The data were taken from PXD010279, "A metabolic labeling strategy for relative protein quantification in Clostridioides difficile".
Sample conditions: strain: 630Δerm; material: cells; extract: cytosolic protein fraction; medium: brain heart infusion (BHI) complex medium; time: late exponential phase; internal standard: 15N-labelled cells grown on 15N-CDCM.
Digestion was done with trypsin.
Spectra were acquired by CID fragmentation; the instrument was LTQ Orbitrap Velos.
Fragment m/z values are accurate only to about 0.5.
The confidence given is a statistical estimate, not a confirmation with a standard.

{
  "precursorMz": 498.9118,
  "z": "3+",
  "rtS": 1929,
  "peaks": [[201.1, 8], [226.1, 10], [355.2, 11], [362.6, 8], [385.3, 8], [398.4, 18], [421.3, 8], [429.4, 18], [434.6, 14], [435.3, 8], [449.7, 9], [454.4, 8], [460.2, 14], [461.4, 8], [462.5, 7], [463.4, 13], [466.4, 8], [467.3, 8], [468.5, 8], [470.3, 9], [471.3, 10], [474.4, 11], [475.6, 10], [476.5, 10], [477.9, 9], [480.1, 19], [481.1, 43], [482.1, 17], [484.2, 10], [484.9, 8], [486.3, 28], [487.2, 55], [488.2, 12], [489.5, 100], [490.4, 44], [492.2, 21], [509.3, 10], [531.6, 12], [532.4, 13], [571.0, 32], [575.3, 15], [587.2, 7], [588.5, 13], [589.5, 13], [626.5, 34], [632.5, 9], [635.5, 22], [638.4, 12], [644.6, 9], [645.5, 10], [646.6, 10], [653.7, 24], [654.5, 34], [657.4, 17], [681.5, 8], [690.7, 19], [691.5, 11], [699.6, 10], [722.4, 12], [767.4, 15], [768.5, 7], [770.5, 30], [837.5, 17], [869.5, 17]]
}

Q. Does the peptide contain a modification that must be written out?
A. No, none to report.

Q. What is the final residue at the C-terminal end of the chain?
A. Lysine, written K.

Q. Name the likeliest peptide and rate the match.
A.
1. PQEPGEGYKFTNK (prob. 98%)

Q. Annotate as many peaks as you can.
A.
429.4  y7++
571.0  y10++
635.5  y11++
699.6  y12++
226.1  b2
355.2  b3
638.4  b6
626.5  y11-H2O++
492.2  b5-NH3 or y4-NH3
509.3  y4 or b5

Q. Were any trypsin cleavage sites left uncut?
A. The sequence shows 1: after K9.

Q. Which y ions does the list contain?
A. y7, y10, y11 and y12.

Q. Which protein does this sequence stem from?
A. Elongation factor G (fusA, Q18CF4), residues 513 to 525.

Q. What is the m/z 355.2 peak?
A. The m/z 355.2 peak is b3, meaning the first 3 residues (PQE), charge 1+.